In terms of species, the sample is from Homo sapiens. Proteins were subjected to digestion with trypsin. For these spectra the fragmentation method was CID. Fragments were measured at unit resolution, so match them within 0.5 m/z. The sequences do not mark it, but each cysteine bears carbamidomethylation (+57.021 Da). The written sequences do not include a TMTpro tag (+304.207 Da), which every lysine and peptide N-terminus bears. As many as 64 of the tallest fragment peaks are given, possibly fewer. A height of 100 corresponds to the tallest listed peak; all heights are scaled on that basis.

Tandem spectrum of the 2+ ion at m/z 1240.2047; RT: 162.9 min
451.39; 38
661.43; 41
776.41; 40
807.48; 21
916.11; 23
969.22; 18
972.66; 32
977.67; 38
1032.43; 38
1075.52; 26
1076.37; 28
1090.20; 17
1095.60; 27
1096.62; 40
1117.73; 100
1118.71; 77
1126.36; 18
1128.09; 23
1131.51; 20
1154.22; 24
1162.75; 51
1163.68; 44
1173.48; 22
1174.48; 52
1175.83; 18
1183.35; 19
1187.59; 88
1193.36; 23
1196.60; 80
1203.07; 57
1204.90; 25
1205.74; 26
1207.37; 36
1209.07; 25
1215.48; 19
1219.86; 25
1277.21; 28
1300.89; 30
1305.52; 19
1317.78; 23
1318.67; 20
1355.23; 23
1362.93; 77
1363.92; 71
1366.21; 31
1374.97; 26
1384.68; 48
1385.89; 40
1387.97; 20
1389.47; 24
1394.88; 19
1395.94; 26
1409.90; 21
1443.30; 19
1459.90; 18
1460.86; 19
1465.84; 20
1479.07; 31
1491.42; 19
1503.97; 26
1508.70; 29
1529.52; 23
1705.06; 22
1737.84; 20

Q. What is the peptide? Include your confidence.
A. LQDDILDSLGQGINELK (almost certain)

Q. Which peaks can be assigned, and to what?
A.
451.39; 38 [y1+]
661.43; 41 [b3+]
776.41; 40 [b4+]
807.48; 21 [y4+]
916.11; 23 [?]
969.22; 18 [?]
972.66; 32 [?]
977.67; 38 [y6+]
1032.43; 38 [?]
1075.52; 26 [?]
1076.37; 28 [?]
1090.20; 17 [?]
1095.60; 27 [?]
1096.62; 40 [?]
1117.73; 100 [b7+]
1118.71; 77 [b7+ iso1]
1126.36; 18 [?]
1128.09; 23 [?]
1131.51; 20 [?]
1154.22; 24 [?]
1162.75; 51 [y8+]
1163.68; 44 [y8+ iso1]
1173.48; 22 [?]
1174.48; 52 [?]
1175.83; 18 [?]
1183.35; 19 [?]
1187.59; 88 [?]
1193.36; 23 [?]
1196.60; 80 [?]
1203.07; 57 [?]
1204.90; 25 [?]
1205.74; 26 [?]
1207.37; 36 [?]
1209.07; 25 [?]
1215.48; 19 [?]
1219.86; 25 [?]
1277.21; 28 [?]
1300.89; 30 [?]
1305.52; 19 [?]
1317.78; 23 [b9+]
1318.67; 20 [b9+ iso1]
1355.23; 23 [?]
1362.93; 77 [y10+]
1363.92; 71 [y10+ iso1]
1366.21; 31 [?]
1374.97; 26 [?]
1384.68; 48 [?]
1385.89; 40 [?]
1387.97; 20 [?]
1389.47; 24 [?]
1394.88; 19 [?]
1395.94; 26 [?]
1409.90; 21 [?]
1443.30; 19 [?]
1459.90; 18 [y11-H2O+]
1460.86; 19 [y11-NH3+]
1465.84; 20 [?]
1479.07; 31 [?]
1491.42; 19 [?]
1503.97; 26 [?]
1508.70; 29 [?]
1529.52; 23 [?]
1705.06; 22 [?]
1737.84; 20 [?]

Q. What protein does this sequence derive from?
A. DENN domain-containing protein 2D (DENND2D, Q9H6A0), residues 350 to 366.

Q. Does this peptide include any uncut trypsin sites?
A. No.

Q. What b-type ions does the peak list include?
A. b3, b4, b7 and b9.